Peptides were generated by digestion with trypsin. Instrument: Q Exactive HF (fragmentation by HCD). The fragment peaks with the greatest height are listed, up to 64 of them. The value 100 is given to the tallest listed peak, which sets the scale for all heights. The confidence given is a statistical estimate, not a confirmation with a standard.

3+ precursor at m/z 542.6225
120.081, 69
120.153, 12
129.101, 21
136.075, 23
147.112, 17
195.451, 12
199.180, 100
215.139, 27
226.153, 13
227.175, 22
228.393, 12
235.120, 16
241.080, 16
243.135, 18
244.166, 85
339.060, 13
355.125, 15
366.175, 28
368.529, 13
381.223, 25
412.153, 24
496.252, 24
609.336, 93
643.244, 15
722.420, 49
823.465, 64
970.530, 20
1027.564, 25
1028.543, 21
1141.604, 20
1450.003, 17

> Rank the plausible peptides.
ILEENGFTILDHPK (confident)

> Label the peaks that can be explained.
147.11	y1
244.17	y2
381.22	y3
496.25	y4
609.34	y5
722.42	y6
823.47	y7
970.53	y8
1027.56	y9
1141.60	y10
227.18	b2
129.10	y1-H2O
226.15	y2-H2O
199.18	a2
215.14	internal TI
235.12	internal HP
243.14	internal LE
366.18	internal LDH
120.08	Imm-F

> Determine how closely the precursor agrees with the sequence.
m/z calculated: 542.6226. Resulting error: -0.2 ppm.

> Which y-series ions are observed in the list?
y1, y2, y3, y4, y5, y6, y7, y8, y9 and y10.